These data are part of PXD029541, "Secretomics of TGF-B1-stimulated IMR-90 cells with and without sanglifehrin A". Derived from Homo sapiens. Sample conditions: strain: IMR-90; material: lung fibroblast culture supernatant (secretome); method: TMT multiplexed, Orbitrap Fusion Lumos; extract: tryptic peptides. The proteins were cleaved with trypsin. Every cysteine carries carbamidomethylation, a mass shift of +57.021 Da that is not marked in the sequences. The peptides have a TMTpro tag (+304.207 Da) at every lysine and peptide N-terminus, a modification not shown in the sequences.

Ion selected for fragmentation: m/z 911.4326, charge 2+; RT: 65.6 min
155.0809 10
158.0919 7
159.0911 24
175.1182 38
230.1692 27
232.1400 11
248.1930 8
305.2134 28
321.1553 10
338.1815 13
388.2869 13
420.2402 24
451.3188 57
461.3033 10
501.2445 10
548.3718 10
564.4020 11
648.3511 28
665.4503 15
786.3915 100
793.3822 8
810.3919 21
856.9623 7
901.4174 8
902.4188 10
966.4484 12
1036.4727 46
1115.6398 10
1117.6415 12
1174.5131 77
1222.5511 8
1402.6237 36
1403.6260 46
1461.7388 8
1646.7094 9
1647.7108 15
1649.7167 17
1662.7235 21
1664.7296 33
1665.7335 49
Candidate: DLDGSEDWVYYR
Posterior probability: 99%
PTMs: only the fixed ones; Backbone bonds with an ion: 8 of 11; Protein match: A disintegrin and metalloproteinase with thrombospondin motifs 12 (ADAMTS12, P58397); Protein positions: 83-94; Species: Homo sapiens; Observed mass: 1820.851 Da
Assignments: {"y1-NH3": 158.0919, "imm(W)": 159.0911, "y1": 175.1182, "whole tag": 305.2134, "y2-NH3": 321.1553, "y2": 338.1815, "b1": 420.2402, "y3": 501.2445, "b3": 648.3511, "y5": 786.3915, "y6": 901.4174, "p-H2O++": 902.4188, "b7": 1036.4727, "y9": 1174.5131, "b8": 1222.5511, "y11": 1402.6237, "y11 isotope": 1403.6260}